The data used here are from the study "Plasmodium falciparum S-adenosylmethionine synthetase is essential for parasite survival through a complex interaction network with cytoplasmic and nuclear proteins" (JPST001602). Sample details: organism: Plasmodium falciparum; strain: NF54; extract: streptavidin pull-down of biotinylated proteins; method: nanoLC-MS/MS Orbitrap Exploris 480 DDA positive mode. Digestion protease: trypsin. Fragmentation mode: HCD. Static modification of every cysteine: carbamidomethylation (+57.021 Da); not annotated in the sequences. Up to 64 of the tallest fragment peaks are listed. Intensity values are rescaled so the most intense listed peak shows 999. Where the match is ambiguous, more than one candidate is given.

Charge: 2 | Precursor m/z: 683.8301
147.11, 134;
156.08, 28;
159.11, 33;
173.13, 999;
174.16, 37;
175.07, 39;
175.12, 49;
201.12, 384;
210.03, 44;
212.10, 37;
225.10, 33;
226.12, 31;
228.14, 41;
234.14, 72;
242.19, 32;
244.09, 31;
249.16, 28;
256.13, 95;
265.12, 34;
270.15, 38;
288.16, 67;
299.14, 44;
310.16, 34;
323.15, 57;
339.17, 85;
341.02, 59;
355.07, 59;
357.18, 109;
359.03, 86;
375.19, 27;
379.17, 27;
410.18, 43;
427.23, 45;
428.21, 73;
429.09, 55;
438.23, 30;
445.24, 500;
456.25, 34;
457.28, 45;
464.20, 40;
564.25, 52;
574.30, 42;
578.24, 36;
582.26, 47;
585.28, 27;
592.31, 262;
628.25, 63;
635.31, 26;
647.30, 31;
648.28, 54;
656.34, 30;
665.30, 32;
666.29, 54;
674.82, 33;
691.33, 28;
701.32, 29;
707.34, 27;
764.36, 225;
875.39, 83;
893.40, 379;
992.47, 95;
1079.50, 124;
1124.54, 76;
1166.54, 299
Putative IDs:
#1 SISSVEGDFPNSK (prob. 99%)
Monoisotopic mass: 1365.6412 Da | Mass error: +3.2 ppm | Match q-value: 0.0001 | Precursor neutral mass: 1365.646 Da | Residues whose order the peaks leave open: S1-I2, P10-N11
Peak labels: y1 at 147.11 | y2 at 234.14 | y4 at 445.24 | y5 at 592.31 | y6 at 707.34 | y7 at 764.36 | y8 at 893.40 | y9 at 992.47 | y10 at 1079.50 | y11 at 1166.54 | b2 at 201.12 | b3 at 288.16 | b4 at 375.19 | y4-H2O at 427.23 | y4-NH3 at 428.21 | y5-H2O at 574.30 | y8-H2O at 875.39 | b3-H2O at 270.15 | b4-H2O at 357.18 | b5-H2O at 456.25 | a2 at 173.13 | internal SS at 175.07 | internal PN at 212.10